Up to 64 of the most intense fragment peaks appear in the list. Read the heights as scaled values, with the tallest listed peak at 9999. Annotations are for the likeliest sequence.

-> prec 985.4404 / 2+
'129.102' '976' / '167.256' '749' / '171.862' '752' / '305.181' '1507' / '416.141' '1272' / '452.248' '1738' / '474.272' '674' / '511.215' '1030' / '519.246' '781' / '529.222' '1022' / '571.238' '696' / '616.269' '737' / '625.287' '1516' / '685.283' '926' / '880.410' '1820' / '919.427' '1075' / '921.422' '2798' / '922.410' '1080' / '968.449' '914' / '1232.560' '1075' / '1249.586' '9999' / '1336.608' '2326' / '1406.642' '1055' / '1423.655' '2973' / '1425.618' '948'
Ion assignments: 129.102 = y1-H2O; 305.181 = y3; 416.141 = b5-H2O; 452.248 = y4; 529.222 = b6-H2O; 625.287 = y12++; 880.410 = y8; 1232.560 = y12-NH3; 1249.586 = y12; 1336.608 = y13; 1423.655 = y14
Assignment: GSDSSLSSPGSQGNQEFGTK
Posterior probability: 90%
Mods: none
Elemental formula: C79H124N24O35
Monoisotopic mass: 1968.8661 Da
Precursor mass error: +0.1 ppm
Bond coverage: 6 of 19
Measured neutral mass: 1968.866 Da
Residues the ladder does not order: G1-L6, P9-Q12, G13-E16, G18-K20

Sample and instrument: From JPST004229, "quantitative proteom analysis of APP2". Sample source (organism): Arabidopsis thaliana. The proteins underwent trypsin digestion. Fragmentation was carried out by HCD, with Orbitrap Exploris 480 as the instrument.